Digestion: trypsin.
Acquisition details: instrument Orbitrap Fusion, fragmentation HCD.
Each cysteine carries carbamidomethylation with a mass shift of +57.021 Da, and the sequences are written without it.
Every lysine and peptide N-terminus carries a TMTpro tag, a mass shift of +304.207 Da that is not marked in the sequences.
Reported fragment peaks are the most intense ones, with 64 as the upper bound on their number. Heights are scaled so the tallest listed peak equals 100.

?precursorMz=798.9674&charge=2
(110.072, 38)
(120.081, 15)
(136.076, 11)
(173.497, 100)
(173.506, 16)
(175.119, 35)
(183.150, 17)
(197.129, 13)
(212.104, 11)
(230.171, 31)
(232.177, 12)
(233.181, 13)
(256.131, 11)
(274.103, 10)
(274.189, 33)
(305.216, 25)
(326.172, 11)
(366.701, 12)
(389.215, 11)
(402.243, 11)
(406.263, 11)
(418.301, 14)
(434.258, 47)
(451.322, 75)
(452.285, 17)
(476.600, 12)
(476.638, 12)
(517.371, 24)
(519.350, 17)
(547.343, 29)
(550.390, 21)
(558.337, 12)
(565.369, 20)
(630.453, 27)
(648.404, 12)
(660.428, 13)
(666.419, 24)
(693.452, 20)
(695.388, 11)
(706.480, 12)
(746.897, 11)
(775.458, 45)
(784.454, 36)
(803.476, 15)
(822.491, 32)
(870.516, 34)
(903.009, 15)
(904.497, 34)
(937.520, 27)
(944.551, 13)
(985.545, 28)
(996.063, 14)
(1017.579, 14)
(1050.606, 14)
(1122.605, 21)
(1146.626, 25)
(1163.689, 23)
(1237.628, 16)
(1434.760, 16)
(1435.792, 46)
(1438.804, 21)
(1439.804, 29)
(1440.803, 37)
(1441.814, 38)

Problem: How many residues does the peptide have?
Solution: It has 8 residues.

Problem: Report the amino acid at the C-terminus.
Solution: Lysine, symbol K.

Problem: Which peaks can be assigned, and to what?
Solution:
- 451.32: y1
- 822.49: y4
- 937.52: y5
- 1050.61: y6
- 1163.69: y7
- 434.26: b1
- 547.34: b2
- 660.43: b3
- 775.46: b4
- 1146.63: b7
- 406.26: a1
- 519.35: a2
- 110.07: Imm-H
- 120.08: Imm-F
- 305.22: cleaved tag

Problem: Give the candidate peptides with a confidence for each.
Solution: EILDHFSK (95%)

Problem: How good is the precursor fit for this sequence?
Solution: The expected m/z is 798.9657, making the error +2.1 ppm.

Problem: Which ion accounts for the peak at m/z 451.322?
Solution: m/z 451.322, ion y1, the last residue (K), charge 1+.

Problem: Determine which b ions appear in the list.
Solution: b1, b2, b3, b4 and b7.

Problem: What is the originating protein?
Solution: Estradiol 17-beta-dehydrogenase 2 (Hsd17b2, P51658), residues 283 to 290.